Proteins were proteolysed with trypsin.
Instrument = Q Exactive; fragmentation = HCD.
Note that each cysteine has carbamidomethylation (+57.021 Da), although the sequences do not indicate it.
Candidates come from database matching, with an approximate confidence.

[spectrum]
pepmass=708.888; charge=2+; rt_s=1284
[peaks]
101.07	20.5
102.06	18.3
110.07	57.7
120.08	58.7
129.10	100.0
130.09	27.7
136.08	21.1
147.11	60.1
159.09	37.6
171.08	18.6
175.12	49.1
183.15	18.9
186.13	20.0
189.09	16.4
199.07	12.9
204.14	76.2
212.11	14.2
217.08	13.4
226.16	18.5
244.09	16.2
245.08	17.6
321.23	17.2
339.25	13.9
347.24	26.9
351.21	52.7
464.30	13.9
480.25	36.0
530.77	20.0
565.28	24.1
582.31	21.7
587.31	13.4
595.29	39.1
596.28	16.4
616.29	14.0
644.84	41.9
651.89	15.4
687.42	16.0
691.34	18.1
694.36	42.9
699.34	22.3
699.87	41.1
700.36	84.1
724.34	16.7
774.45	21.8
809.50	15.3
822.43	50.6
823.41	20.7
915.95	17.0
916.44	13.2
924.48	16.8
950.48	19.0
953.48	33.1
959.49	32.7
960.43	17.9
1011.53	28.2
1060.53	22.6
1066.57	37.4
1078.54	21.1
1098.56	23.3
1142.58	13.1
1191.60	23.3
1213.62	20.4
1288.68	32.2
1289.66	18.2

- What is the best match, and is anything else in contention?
  KPLQDQNELFGK (very strong, 99%)

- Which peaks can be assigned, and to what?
  y1 (147.11); y2 (204.14); y3 (351.21); y4 (464.30); y8 (950.48); y9 (1078.54); y10 (1191.60); y11 (1288.68); y11++ (644.84); b2 (226.16); b3 (339.25); b5 (582.31); b8 (953.48); b9 (1066.57); b10 (1213.62); y1-H2O (129.10); y1-NH3 (130.09); y2-H2O (186.13); y9-H2O (1060.53); y9-H2O++ (530.77); y10-H2O++ (587.31); b3-H2O (321.23); precursor-H2O++ (699.87); precursor-NH3++ (700.36); imm. Q (101.07); imm. E (102.06); imm. F (120.08)

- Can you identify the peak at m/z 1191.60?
  m/z 1191.60 is y10: the last 10 residues (LQDQNELFGK), charge 1+.

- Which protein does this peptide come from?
  Splicing factor 3A subunit 3 (SF3A3, Q12874), residues 201 to 212.

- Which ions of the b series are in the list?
  b2, b3, b5, b8, b9 and b10.

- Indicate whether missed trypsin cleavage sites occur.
  Missed cleavages: none.